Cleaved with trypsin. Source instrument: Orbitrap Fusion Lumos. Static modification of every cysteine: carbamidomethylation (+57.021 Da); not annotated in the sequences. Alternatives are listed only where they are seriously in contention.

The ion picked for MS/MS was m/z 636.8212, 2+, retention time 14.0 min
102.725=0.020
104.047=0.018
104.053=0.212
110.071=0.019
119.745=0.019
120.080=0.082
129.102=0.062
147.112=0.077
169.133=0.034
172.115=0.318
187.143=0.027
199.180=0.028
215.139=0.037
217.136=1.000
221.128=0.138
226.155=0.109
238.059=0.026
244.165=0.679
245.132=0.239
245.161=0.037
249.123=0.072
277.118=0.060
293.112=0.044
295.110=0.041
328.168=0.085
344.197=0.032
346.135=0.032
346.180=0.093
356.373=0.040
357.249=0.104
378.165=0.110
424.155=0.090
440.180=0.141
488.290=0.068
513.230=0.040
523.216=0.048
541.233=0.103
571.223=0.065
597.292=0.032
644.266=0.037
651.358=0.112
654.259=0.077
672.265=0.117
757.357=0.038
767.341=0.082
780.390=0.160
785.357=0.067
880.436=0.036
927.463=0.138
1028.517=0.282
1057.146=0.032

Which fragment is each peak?
ion	m/z
y1	147.112
y2	244.165
y3	357.249
y4	488.290
y5	651.358
y6	780.390
y7	927.463
y8	1028.517
b2	245.132
b3	346.180
b6	785.357
y1-H2O	129.102
y2-H2O	226.155
b3-H2O	328.168
b6-H2O	767.341
a2	217.136
a6	757.357
int LT-CO	187.143
int LT	215.139
int TF-CO	221.128
int TF	249.123
int FE	277.118
int EY	293.112
int YM	295.110
int TFE	378.165
int EYM	424.155
int FEY	440.180
int TFEY	541.233
int FEYM	571.223
imm(M)	104.053
imm(F)	120.080

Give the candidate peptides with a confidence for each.
MLTFEYMIPK
Chance of being right: 99%

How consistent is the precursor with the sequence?
The m/z calculates to 636.8220, so the error is -1.2 ppm.

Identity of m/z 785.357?
It is b6 at m/z 785.357: the first 6 residues (MLTFEY), charge 1+.

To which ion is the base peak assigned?
The identity of the m/z 217.136 peak is a2: the first 2 residues (ML), charge 1+, minus CO.

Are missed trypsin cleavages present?
No missed cleavages.